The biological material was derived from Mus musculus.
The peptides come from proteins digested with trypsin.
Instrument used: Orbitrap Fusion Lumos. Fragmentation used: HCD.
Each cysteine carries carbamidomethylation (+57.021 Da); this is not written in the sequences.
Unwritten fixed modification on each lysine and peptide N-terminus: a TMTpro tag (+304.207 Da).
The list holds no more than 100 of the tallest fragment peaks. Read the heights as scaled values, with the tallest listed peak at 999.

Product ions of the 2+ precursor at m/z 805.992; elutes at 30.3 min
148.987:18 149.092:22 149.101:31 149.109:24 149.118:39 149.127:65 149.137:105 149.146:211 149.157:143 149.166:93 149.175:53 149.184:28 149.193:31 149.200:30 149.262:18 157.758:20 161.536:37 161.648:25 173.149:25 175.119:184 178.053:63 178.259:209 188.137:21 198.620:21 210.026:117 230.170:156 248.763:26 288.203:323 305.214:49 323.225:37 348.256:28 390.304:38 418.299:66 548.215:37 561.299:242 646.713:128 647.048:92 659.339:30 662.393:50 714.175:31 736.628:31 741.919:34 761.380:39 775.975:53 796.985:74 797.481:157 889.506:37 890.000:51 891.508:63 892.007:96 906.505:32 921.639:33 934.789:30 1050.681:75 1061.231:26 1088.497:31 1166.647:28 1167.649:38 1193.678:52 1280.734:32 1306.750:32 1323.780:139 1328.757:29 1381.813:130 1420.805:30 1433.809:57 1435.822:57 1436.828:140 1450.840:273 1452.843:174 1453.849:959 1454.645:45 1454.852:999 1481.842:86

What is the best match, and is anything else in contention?
1. LKAEGSEIR, probability 99%

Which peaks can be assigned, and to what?
288.203 is y2, 561.299 is y5, 175.119 is y1, 797.481 is p-NH3^2, 1323.780 is b7, 1050.681 is b4, 796.985 is p-H2O^2, 418.299 is b1, 1193.678 is y8, 662.393 is b7^2, 305.214 is whole tag, 761.380 is y7, 390.304 is a1, 921.639 is b3, 1306.750 is b7-NH3

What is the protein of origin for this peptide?
Protein disulfide-isomerase (P4hb, P09103), residues 72 to 80.

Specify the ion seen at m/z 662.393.
The ion b7^2 gives the peak at m/z 662.393; it corresponds to the first 7 residues (LKAEGSE), charge 2+.

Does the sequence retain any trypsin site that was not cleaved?
Missed cleavages: 1; C-terminal to K2.

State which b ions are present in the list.
b1, b3, b4 and b7.